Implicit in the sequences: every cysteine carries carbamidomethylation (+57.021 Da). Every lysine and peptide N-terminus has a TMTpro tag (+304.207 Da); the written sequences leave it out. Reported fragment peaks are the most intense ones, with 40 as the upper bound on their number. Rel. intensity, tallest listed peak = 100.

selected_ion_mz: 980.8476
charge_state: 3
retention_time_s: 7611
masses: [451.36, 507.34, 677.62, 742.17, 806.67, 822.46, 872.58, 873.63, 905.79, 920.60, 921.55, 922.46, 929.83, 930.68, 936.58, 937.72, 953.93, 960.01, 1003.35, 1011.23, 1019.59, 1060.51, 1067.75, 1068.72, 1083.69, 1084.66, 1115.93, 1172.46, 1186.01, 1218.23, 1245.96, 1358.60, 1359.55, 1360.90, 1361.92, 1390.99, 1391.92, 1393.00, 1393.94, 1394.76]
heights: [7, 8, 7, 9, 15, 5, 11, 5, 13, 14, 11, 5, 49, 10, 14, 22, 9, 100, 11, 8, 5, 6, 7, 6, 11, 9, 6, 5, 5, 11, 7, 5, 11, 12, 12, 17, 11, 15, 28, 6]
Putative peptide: SDWEVKEEMDFPQLM(ox)K (leaning, 70%); alternatively SDWEVKEEM(ox)DFPQLMK (doubtful, 25%)
Too few site-determining ions to place the modification firmly.
Species: Homo sapiens | Observed mass: 2939.521 Da
Assignments for the leading candidate: 451.36 [y1], 936.58 [y5], 1083.69 [y6], 1060.51 [y12²⁺], 507.34 [b2], 822.46 [b4], 677.62 [b6²⁺], 742.17 [b7²⁺], 806.67 [b8²⁺], 929.83 [b10²⁺], 1003.35 [b11²⁺], 1172.46 [b14²⁺], 1245.96 [b15²⁺], 920.60 [b10-H2O²⁺], 1084.66 [y6 M+1]

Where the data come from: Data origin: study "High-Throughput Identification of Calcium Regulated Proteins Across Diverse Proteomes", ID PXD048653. In terms of species, the sample is from Homo sapiens. Sample details: strain: HEK293T; material: cell lysate, soluble fraction after heating; treatment: thermal gradient 42-62 °C (PISA); fraction: 3. Digestion: trypsin. Instrument: Orbitrap Eclipse (fragmentation by CID). Low-resolution MS/MS; allow 0.5 m/z on fragment masses.